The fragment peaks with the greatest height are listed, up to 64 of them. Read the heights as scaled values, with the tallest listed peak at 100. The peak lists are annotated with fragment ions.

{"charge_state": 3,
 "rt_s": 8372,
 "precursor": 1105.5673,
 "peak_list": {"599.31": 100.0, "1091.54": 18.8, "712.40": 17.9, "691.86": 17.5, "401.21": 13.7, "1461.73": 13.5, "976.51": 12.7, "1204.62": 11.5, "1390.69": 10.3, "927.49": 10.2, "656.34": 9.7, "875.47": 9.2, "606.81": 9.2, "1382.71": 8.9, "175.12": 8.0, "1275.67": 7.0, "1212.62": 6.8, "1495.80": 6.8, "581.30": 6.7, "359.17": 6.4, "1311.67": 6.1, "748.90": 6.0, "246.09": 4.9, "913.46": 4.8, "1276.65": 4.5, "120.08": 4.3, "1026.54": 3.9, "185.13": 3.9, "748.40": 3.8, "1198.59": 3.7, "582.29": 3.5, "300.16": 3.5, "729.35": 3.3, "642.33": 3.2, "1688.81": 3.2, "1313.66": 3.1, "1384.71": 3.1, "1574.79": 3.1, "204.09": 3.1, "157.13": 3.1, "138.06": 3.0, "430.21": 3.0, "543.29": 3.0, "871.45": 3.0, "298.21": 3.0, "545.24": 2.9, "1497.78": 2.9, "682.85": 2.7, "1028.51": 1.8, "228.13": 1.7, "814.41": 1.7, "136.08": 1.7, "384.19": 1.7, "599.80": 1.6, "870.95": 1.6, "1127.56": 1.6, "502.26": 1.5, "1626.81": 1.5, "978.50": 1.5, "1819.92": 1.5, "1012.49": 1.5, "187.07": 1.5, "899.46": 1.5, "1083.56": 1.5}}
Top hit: no confident match
Observed mass: 3313.680 Da

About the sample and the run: Protein cleavage by trypsin. Fragment spectra were generated by HCD and measured on Q Exactive HF.